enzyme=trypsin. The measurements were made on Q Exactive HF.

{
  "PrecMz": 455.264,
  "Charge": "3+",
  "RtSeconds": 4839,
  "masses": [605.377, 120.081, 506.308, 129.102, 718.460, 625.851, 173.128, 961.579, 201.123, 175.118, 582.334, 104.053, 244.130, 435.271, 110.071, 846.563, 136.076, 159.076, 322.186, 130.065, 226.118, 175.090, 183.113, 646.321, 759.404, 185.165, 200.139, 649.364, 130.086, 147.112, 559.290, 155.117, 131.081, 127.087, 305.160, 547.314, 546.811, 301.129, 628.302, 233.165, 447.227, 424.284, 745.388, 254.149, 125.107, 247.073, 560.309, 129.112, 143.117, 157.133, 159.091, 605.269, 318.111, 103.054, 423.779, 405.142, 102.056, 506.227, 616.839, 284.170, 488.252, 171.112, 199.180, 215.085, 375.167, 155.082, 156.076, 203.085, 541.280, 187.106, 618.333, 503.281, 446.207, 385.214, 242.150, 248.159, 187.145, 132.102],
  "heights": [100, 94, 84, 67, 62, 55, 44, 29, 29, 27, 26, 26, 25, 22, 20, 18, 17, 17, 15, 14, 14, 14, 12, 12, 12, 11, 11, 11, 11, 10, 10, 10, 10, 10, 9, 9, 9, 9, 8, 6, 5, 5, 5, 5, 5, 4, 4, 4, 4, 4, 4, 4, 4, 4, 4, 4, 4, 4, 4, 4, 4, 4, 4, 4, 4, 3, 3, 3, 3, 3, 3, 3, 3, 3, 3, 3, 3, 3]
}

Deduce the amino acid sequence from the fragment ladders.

For the precursor at m/z 455.264 in charge state 3+, the neutral mass is 1362.770 Da.

The y series goes from the C-terminus, and its starting value is water plus a proton (19.018):
y1 175.118: +156.100 = R
y2 322.186: +147.068 = F
y3 435.271: +113.085 = L/I
y4 506.308: +71.037 = A
y5 605.377: +99.069 = V
y6 718.460: +113.083 = L/I
y7 846.563: +128.103 = K
y8 961.579: +115.016 = D
Gap between the last y ion and the whole peptide (MH+): 402.20 = an unread stretch

We read the b series from the N-terminus, starting from a proton (1.007):
b2 201.123: +200.116 = a gap that fits L/I + S, or T + V (order open)
b 646.321: +445.198 = an unread stretch
b 759.404: +113.083 = L/I

Given the precursor mass, the b ion at 201.123 and the y ion at 961.579 break bonds that are 202.08 apart: a gap that fits A + M, or T + T (order open)

These steps get as far as <gap 200.116><gap 202.08>DKLVALFR, leaving the gaps open. Read L as L or I.

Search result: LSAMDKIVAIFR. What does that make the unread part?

The gap of 200.116 is LS, calculated 200.116.
The gap of 202.08 is AM, calculated 202.078.
Total: 1362.769 Da calculated, 1362.770 Da from the precursor.

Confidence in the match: confident
Annotation:
104.05 immonium M
120.08 immonium F
129.11 immonium R
131.08 SA-CO internal
143.12 VA-CO internal
159.08 SA internal
171.11 VA internal
173.13 a2
175.09 AM-CO internal
175.12 y1
183.11 b2-H2O
201.12 b2
203.09 AM internal
244.13 DK internal
247.07 MD internal
254.15 b3-H2O
305.16 y2-NH3
318.11 AMD internal
322.19 y2
375.17 MDK internal
405.14 SAMD internal
423.78 y7(2+)
435.27 y3
446.21 AMDK internal
488.25 MDKI internal
506.31 y4
546.81 y9(2+)
547.31 y9(2+) iso1
582.33 y10(2+)
605.38 y5
616.84 y11-H2O(2+)
625.85 y11(2+)
628.30 b6-H2O
646.32 b6
718.46 y6
759.40 b7
846.56 y7
961.58 y8